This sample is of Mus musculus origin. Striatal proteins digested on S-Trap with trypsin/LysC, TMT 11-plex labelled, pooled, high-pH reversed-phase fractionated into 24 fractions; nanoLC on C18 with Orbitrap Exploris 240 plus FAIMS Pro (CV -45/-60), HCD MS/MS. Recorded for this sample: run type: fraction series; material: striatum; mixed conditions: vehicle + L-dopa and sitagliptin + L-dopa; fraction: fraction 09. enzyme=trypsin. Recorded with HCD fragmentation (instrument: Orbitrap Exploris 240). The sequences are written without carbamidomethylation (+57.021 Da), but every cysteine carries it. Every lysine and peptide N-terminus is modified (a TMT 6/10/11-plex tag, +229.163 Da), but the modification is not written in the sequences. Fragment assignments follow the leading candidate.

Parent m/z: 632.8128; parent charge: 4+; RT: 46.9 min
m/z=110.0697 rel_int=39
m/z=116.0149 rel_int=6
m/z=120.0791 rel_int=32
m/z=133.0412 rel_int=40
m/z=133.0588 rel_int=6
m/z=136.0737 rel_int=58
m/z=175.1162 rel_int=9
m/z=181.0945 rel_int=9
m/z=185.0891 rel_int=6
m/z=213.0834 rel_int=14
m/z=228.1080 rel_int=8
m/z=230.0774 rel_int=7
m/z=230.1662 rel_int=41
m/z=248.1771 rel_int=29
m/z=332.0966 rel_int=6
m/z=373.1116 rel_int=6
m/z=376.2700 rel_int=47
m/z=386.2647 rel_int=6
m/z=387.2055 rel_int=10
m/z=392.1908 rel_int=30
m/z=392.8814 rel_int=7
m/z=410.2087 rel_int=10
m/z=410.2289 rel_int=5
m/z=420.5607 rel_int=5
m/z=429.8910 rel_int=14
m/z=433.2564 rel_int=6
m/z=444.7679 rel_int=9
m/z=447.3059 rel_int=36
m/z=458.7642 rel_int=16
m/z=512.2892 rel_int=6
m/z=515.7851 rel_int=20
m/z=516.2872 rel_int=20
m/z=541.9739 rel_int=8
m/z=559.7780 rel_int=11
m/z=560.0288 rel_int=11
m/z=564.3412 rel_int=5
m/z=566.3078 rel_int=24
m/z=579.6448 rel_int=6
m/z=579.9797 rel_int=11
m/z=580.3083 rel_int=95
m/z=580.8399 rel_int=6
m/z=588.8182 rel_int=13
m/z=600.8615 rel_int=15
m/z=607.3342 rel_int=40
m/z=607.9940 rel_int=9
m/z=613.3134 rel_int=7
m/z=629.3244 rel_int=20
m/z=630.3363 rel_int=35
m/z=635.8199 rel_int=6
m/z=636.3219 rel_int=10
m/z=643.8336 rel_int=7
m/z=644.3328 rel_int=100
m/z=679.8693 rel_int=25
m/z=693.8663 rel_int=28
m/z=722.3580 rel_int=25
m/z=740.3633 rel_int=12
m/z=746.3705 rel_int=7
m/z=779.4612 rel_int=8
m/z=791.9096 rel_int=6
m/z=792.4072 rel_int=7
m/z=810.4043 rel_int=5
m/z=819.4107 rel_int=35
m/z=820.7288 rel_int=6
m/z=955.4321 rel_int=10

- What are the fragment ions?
  immonium H at 110.0697, immonium F at 120.0791, immonium C(cam) at 133.0412, immonium Y at 136.0737, int PD-CO at 185.0891, int PD at 213.0834, tag ion at 230.1662, int CPD at 373.1116, y1 at 376.2700, b1 at 386.2647, b7+++ at 387.2055, y5++ at 410.2087, b8+++ at 429.8910, y2 at 447.3059, b5++ at 458.7642, b6++ at 515.7851, b6++ isotope at 516.2872, b7++ at 580.3083, y3 at 607.3342, b8-NH3++ at 635.8199, b8++ at 644.3328, b9++ at 693.8663, y4 at 722.3580, b4 at 779.4612, y5 at 819.4107

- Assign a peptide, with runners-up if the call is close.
  RFVFHNEQVYCPDCAK
Certainty: 99%
Could also be: -

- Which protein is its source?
  Four and a half LIM domains protein 1 (Fhl1, P97447), residues 263 to 278.

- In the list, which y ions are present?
  y1, y2, y3, y4 and y5.

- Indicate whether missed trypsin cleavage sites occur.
  The count is 1, after R1.

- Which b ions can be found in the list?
  b1, b4, b5, b6, b7, b8 and b9.